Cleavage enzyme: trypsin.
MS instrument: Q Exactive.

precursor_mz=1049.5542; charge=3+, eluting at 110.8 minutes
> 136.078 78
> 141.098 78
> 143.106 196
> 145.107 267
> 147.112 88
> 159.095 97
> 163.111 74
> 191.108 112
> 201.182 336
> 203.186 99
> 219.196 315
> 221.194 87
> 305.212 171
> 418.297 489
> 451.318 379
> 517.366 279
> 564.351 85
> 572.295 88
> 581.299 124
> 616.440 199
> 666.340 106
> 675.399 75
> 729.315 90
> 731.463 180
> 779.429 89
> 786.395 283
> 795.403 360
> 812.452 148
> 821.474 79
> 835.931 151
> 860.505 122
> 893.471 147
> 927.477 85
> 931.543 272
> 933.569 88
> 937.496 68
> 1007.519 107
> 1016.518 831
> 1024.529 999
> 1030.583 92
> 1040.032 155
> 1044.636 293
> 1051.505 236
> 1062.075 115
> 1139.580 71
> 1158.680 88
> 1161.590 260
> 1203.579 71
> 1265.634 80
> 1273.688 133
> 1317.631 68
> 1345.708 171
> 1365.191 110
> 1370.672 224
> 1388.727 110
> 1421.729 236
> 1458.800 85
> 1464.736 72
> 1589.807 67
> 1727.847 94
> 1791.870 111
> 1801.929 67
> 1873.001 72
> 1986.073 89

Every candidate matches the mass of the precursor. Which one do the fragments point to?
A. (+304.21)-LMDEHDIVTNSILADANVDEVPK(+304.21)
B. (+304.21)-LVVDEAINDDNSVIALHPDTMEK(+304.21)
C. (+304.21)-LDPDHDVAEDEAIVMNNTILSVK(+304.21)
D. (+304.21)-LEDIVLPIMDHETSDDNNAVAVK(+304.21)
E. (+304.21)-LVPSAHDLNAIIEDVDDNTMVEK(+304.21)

B, which is (+304.21)-LVVDEAINDDNSVIALHPDTMEK(+304.21). Matched ions (b and y): 4 for A, 26 for B, 3 for C, 3 for D and 4 for E.

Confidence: secure, 99%
Identified fragments: y6 = 1024.529 | b1 = 418.297 | y1 = 451.318 | b7 = 1044.636 | b2 = 517.366 | b6 = 931.543 | y7 = 1161.590 | b3 = 616.440 | b4 = 731.463 | whole tag = 305.212 | y9 = 1345.708 | y4 = 812.452 | b9 = 1273.688 | y7++ = 581.299 | b5 = 860.505 | b17++ = 1062.075 | b10 = 1388.727 | y22++ = 1365.191 | y6-NH3 = 1007.519 | y11++ = 779.429 | b16 = 1986.073 | b8 = 1158.680 | y7-H2O++ = 572.295 | y10 = 1458.800 | y5 = 927.477 | b15 = 1873.001 | y14++ = 937.496 | b12 = 1589.807 | b14 = 1801.929